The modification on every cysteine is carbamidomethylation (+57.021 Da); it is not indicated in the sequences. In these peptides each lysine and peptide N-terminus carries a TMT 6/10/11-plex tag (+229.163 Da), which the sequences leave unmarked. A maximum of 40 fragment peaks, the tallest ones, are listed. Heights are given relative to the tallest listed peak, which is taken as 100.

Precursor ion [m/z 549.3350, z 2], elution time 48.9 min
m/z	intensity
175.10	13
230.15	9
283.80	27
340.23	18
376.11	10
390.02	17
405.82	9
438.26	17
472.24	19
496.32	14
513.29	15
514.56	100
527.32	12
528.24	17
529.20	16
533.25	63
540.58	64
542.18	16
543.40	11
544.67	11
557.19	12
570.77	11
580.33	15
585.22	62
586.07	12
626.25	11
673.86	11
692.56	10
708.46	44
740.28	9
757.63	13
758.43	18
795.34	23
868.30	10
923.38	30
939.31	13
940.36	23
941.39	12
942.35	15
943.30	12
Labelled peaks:
175.10,y1
513.29,y4
626.25,y5
740.28,y6
472.24,b3
585.22,b4
795.34,b6
923.38,b7
340.23,b2-H2O
540.58,precursor-H2O²⁺
586.07,b4 M+1
Peptide candidates:
* GANLPLQR (firm, 99%)
Monoisotopic mass: 1096.6556 Da
Mass error: -0.1 ppm
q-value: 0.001
From protein: Neuronal tyrosine-phosphorylated phosphoinositide-3-kinase adapter 1 (Nyap1, Q6PFX7)
Taxon: Mus musculus

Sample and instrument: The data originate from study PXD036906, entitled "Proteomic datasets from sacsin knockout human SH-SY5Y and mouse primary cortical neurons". The sample under study is from Mus musculus. Enzyme: trypsin. Fragmentation mode: CID. The fragment scans are low resolution (about ±0.5 m/z).